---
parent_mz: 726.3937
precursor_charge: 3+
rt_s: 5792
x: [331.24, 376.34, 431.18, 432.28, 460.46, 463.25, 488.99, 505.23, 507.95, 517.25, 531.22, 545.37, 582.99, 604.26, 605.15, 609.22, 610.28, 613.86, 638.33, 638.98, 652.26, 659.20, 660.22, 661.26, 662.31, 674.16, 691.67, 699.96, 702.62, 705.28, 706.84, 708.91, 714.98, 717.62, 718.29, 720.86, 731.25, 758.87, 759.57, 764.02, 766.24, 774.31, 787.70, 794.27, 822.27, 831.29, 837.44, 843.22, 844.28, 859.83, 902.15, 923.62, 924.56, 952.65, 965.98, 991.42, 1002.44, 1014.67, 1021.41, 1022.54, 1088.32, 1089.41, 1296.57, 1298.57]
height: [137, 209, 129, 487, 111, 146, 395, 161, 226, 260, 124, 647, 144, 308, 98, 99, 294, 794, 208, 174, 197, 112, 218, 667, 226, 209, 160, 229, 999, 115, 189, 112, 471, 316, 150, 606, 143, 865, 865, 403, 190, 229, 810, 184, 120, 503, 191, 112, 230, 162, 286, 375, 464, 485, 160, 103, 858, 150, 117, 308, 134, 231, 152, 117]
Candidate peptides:
1. [+229.1629]-HQPAEALIWQIGSGEGVR (0.99)
Modified residues: a TMT 6/10/11-plex tag on the N-terminus
Molecular formula: C94[13C]4H154N27[15N]O28
Monoisotopic mass: 2176.1592 Da
Precursor mass error: +0.0 ppm
Share of listed intensity explained: 40%
Bonds covered: 9 of 17
Protein: Kinase suppressor of Ras 1 (Ksr1, Q61097)
Protein positions: 773-790
Protein's organism: Mus musculus
Precursor neutral mass: 2176.159 Da
Assigned peaks:
702.62: b10++
758.87: b11++
1002.44: b17++
787.70: b12++
661.26: y7
831.29: b13++
432.28: b6++
952.65: b16++
488.99: b7++
604.26: y6
517.25: y5
774.31: y8 or b5-H2O
662.31: y7 isotope
638.33: b9++
331.24: y3 or y7++
605.15: y6 isotope

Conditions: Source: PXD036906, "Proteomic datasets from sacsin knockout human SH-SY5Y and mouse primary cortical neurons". Taxonomy: Mus musculus. Digestion enzyme: trypsin. The experiment used CID for fragmentation. Fragments were measured at unit resolution, so match them within 0.5 m/z.